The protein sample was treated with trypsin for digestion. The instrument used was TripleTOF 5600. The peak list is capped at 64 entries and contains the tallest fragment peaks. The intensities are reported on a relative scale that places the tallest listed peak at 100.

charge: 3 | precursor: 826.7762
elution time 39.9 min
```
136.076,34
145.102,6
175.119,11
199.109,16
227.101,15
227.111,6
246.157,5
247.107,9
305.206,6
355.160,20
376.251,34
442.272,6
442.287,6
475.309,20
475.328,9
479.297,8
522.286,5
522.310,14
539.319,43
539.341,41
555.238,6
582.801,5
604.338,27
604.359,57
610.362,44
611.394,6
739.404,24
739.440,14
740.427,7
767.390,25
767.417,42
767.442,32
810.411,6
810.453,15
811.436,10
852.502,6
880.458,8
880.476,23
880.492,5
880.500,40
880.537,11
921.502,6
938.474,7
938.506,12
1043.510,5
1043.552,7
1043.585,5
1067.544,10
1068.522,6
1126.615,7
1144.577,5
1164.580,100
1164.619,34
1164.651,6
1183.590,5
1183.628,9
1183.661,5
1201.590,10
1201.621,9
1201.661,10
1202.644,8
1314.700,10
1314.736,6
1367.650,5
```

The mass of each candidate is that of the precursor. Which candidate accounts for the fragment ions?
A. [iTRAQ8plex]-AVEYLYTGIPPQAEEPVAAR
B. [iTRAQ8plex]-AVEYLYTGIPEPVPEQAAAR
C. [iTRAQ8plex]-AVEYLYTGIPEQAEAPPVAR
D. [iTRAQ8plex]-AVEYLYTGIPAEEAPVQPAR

C fits best.

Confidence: very high
Fragment ions:
| m/z | ion |
|---|---|
| 175.119 | y1 |
| 246.157 | y2 |
| 442.272 | y4 |
| 610.362 | y6 |
| 739.404 | y7 |
| 810.453 | y8 |
| 938.506 | y9 |
| 1067.544 | y10 |
| 1164.619 | y11 |
| 582.801 | y11(2+) |
| 376.251 | b1 |
| 604.359 | b3 |
| 767.417 | b4 |
| 880.500 | b5 |
| 1043.585 | b6 |
| 1201.621 | b8 |
| 1314.736 | b9 |
| 522.310 | y5-NH3 |
| 1043.510 | y19-NH3(2+) |
| 1126.615 | b7-H2O |
| 1183.628 | b8-H2O |
| 199.109 | int. PE-CO |
| 227.101 | int. PE |
| 355.160 | int. PEQ |
| 555.238 | int. PEQAE |
| 136.076 | immonium Y |